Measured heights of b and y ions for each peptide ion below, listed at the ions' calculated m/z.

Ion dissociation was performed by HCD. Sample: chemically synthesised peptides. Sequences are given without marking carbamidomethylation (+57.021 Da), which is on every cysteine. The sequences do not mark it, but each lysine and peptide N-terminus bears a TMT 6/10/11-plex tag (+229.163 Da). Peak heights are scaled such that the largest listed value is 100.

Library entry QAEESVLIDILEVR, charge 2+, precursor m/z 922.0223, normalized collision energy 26
175.119 24 y1
274.187 54 y2
358.229 38 b1
403.230 5 y3
429.266 16 b2
516.314 6 y4
558.308 24 b3
629.398 100 y5
687.351 26 b4
744.425 11 y6
774.383 10 b5
857.509 14 y7
873.452 27 b6
970.593 19 y8
986.536 19 b7
1069.662 7 y9
1099.620 17 b8
1156.694 23 y10
1214.647 86 b9
1285.736 18 y11
1327.731 9 b10
1414.779 13 y12
1440.815 9 b11
1485.816 28 y13
1569.857 26 b12
1668.926 8 b13

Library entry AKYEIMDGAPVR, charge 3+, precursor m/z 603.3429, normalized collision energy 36
175.119 69 y1
274.187 4 y2
301.207 7 b1
329.736 11 b2++
371.240 9 y3
411.268 9 b3++
442.277 4 y4
475.789 53 b4++
499.299 100 y5
532.331 20 b5++
597.852 11 b6++
614.326 9 y6
655.365 56 b7++
683.876 38 b8++
719.394 38 b9++
745.366 13 y7
754.411 7 y11++
817.455 9 b11++
858.450 9 y8
987.493 4 y9
1150.556 4 y10

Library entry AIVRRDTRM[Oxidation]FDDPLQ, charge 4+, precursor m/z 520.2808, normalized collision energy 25
147.076 50 y1
260.160 2 y2
357.213 7 y3
413.285 2 b5++
470.798 2 b6++
521.322 100 b7++
536.294 18 b11+++
574.637 58 b12+++
606.988 23 b13+++
644.682 94 b14+++

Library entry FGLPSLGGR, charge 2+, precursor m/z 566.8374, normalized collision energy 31
175.119 33 y1
232.140 3 y2
289.162 6 y3
377.239 36 b1
402.246 5 y4
434.260 25 b2
489.278 4 y5
547.344 100 b3
586.331 71 y6
644.397 3 b4
699.415 9 y7
731.429 40 b5
756.436 61 y8
844.513 29 b6
901.534 19 b7
958.556 22 b8

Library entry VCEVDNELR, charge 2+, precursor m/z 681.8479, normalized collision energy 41
175.119 74 y1
288.203 92 y2
329.239 36 b1
417.246 5 y3
489.269 27 b2
531.289 100 y4
618.312 58 b3
646.315 8 y5
717.380 22 b4
745.384 18 y6
832.407 64 b5
874.427 8 y7
946.450 28 b6
1034.457 24 y8
1075.493 26 b7

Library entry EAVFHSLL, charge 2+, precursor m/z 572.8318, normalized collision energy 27
245.186 3 y2
332.218 2 y3
359.213 1 b1
393.729 2 y7++
407.226 46 b5++
430.250 2 b2
450.742 100 b6++
469.277 6 y4
507.285 32 b7++
529.318 10 b3
616.345 2 y5
676.387 27 b4
813.446 8 b5
900.478 2 b6

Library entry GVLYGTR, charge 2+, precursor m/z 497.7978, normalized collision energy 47
175.119 72 y1
276.167 6 y2
287.192 43 b1
333.188 10 y3
386.260 100 b2
496.251 11 y4
499.344 85 b3
609.336 8 y5
662.407 15 b4
708.404 2 y6
719.429 14 b5